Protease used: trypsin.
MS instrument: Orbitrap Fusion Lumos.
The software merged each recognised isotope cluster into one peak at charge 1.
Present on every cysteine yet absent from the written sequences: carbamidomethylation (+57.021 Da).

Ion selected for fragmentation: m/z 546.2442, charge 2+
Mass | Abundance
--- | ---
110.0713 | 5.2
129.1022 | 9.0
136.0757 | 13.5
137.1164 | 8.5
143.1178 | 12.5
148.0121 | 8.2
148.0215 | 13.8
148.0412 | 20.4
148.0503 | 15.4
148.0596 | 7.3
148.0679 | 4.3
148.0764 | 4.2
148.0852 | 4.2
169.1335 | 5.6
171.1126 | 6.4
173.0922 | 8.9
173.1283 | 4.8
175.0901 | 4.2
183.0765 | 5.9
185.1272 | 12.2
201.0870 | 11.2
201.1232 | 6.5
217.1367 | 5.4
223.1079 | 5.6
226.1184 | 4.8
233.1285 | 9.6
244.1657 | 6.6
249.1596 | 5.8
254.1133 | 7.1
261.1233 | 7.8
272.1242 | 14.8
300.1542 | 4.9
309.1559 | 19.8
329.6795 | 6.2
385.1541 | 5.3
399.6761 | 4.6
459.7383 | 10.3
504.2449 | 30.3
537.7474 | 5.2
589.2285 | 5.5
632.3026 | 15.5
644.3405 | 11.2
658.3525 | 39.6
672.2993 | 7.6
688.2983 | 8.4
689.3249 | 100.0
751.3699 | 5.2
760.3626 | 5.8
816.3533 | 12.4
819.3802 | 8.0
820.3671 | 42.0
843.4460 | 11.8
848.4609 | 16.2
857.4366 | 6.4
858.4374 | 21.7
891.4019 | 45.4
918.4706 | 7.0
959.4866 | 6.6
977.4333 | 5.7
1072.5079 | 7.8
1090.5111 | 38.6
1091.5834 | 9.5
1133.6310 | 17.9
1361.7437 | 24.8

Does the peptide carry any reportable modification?
Yes: a heavy SILAC label on R10.

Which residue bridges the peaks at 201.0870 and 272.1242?
Difference 71.0372, in line with alanine (A) (residue mass 71.0371).

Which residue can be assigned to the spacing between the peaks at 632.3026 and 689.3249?
The residue mass of glycine (G) is 57.0215, which matches the gap of 57.0223.

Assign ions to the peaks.
y6 at 689.3249; y8 at 891.4019; y7 at 820.3671; y4 at 504.2449; y5 at 632.3026; b3 at 272.1242; y1 at 185.1272; b2 at 201.0870; a2 at 173.0922; y6-17 at 672.2993; b3-18 at 254.1133; b2-18 at 183.0765; b4-18 at 385.1541; y2 at 300.1542

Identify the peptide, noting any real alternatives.
#1 EAAMGQGFDR[Label:13C(6)15N(4)] - 99%

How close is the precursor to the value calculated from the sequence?
The m/z calculates to 546.2443, so the error is -0.2 ppm.

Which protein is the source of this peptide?
Carnitine O-palmitoyltransferase 2, mitochondrial (CPT2, P23786), residues 545 to 554.